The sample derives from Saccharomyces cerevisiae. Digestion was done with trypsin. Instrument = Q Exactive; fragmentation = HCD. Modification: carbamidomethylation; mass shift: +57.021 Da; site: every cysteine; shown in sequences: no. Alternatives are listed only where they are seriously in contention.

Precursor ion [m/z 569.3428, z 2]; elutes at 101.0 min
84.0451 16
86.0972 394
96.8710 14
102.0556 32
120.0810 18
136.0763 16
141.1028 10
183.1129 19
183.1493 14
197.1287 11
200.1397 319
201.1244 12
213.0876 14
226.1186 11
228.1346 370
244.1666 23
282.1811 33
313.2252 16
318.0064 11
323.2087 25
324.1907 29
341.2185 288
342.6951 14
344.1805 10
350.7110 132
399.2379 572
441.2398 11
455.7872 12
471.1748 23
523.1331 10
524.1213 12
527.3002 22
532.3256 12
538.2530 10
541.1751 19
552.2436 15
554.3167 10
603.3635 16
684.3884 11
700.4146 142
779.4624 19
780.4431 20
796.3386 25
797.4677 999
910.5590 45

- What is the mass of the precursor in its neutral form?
  Result 1136.671 Da; calc: (m/z − 1.00728) × 2.

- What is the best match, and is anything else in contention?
  NLIPPAFRPL (high, 99%)

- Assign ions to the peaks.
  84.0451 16 ?
86.0972 394 immonium L/I
96.8710 14 ?
102.0556 32 ?
120.0810 18 immonium F
136.0763 16 ?
141.1028 10 ?
183.1129 19 ?
183.1493 14 ?
197.1287 11 ?
200.1397 319 a2
201.1244 12 ?
213.0876 14 ?
226.1186 11 ?
228.1346 370 b2
244.1666 23 ?
282.1811 33 ?
313.2252 16 a3
318.0064 11 ?
323.2087 25 b3-H2O
324.1907 29 b3-NH3
341.2185 288 b3
342.6951 14 ?
344.1805 10 ?
350.7110 132 y6++
399.2379 572 y7++
441.2398 11 ?
455.7872 12 ?
471.1748 23 ?
523.1331 10 ?
524.1213 12 ?
527.3002 22 ?
532.3256 12 y4
538.2530 10 ?
541.1751 19 ?
552.2436 15 ?
554.3167 10 ?
603.3635 16 y5
684.3884 11 ?
700.4146 142 y6
779.4624 19 ?
780.4431 20 y7-NH3
796.3386 25 ?
797.4677 999 y7
910.5590 45 y8

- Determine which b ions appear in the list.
  b2 and b3.

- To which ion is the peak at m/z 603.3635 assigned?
  m/z 603.3635, ion y5, the last 5 residues (AFRPL), charge 1+.